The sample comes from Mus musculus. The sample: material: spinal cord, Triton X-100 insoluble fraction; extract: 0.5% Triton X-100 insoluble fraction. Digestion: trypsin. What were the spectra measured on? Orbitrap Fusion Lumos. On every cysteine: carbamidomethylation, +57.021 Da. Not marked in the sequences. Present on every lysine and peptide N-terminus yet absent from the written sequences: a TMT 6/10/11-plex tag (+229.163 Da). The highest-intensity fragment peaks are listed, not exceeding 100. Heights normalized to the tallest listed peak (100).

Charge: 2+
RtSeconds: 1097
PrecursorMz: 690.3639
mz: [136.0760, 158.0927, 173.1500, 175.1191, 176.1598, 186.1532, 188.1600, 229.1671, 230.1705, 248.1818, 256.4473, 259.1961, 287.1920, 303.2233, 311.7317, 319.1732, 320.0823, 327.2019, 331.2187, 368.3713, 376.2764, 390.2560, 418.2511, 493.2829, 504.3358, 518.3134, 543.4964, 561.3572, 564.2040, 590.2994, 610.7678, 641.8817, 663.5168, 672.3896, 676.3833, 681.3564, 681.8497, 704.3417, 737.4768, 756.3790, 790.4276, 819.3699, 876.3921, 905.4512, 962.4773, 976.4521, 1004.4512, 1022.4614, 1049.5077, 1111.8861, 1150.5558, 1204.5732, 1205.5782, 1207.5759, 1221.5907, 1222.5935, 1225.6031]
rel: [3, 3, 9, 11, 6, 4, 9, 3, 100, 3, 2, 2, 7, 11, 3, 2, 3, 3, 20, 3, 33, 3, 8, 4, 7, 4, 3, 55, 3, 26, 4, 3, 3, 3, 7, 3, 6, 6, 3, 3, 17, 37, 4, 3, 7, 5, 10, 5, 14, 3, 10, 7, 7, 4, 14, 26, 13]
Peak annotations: y1 +K 376.2764; y2 +Q 504.3358; y3 +G 561.3572; y4 +D 676.3833; y5 +N 790.4276; y6 +D 905.4512; y7 +G 962.4773; y8 +S 1049.5077; b1 +T 331.2187; b2 +S 418.2511; b4 +GD 590.2994; b5 +N 704.3417; b6 +D 819.3699; b7 +G 876.3921; b8 +Q 1004.4512; a1 303.2233; a2 390.2560; a8 976.4521; prec-18(2+) 681.3564; prec-17(2+) 681.8497; tag ion 230.1705
Best match: TSGDNDGQK
Estimated probability: 99%
Next best: none found
PTMs: only the fixed ones; Chemical formula: C50[13C]8H96N14[15N]2O22; Cleavages seen: 8 of 8; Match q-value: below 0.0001; Neutral mass: 1378.713 Da; Order not fixed by the main ion series: none